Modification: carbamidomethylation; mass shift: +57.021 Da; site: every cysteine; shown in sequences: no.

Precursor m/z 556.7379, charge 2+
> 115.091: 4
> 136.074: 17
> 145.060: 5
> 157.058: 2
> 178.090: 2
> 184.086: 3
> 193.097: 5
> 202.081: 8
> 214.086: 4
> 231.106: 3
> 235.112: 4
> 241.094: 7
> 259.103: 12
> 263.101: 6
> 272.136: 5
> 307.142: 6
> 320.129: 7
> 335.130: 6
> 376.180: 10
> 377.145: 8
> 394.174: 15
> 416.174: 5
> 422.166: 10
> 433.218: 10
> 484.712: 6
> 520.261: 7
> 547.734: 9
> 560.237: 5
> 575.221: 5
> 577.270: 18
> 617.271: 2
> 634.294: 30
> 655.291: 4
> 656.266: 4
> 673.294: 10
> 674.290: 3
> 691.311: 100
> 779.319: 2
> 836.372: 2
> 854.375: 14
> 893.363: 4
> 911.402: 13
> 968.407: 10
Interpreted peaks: 433.218: y5 | 634.294: y8 +SGG | 691.311: y9 +G | 854.375: y10 +Y | 911.402: y11 +G | 968.407: y12 +G | 484.712: y12++ | 145.060: b2 +SG | 202.081: b3 +G | 259.103: b4 +G | 422.166: b5 +Y | 272.136: y3-NH3 | 617.271: y8-NH3 | 673.294: y9-H2O | 674.290: y9-NH3 | 836.372: y10-H2O | 241.094: b4-H2O | 231.106: a4 | 394.174: a5 | 547.734: precursor-H2O++ | 136.074: Y immonium
Putative peptide: SGGGYGSGGGSGGR, high
Modifications: none
Formula: C42H65N17O19
Calculated mass: 1111.4643 Da
Explained intensity: 70%
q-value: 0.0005
Protein's organism: Homo sapiens
Cleavage: one end was not made by the enzyme
Residues whose order the peaks leave open: S1-G2, S7-G9, G10-R14

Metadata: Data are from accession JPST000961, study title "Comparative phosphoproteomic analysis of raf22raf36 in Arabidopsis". Sampled organism(s): Arabidopsis thaliana. Phosphopeptide-enriched protein digests from Arabidopsis plants analysed by LC-MS/MS on a TripleTOF 5600. Enzyme: trypsin. Spectrometer: TripleTOF 5600.